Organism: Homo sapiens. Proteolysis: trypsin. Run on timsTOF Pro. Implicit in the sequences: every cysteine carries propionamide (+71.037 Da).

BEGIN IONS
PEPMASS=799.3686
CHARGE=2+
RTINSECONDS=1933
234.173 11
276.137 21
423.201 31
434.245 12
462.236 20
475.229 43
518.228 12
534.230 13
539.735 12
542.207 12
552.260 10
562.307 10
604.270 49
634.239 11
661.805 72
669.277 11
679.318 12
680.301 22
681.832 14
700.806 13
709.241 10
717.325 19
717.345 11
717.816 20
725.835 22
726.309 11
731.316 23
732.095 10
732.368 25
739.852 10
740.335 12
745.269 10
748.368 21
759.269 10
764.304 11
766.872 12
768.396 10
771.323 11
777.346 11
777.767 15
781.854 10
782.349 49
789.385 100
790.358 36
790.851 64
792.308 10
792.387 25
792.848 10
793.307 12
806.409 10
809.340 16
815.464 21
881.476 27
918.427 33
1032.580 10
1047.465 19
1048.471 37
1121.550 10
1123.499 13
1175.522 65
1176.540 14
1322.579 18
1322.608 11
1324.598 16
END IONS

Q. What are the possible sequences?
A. FQFQEEGKEGENR
Estimated probability: 0.99

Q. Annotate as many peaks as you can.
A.
mz,ion
475.23,y4
604.27,y5 +E
732.37,y6 +K
789.39,y7 +G
918.43,y8 +E
1047.47,y9 +E
1175.52,y10 +Q
1322.61,y11 +F
661.81,y11(2+)
725.84,y12(2+) +Q
276.14,b2 +FQ
423.20,b3 +F
680.30,b5 +QE
809.34,b6 +E
1123.50,b9 +GKE
717.33,y12-17(2+)
534.23,b4-17
792.31,b6-17
790.36,precursor-18(2+)
790.85,precursor-17(2+)

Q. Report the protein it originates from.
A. Actin-related protein 2/3 complex subunit 2 (ARPC2, O15144), residues 129 to 141.

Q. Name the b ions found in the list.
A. b2, b3, b5, b6 and b9.

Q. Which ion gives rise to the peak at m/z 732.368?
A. The peak at m/z 732.368 is the ion y6, which here means the last 6 residues (KEGENR), charge 1+.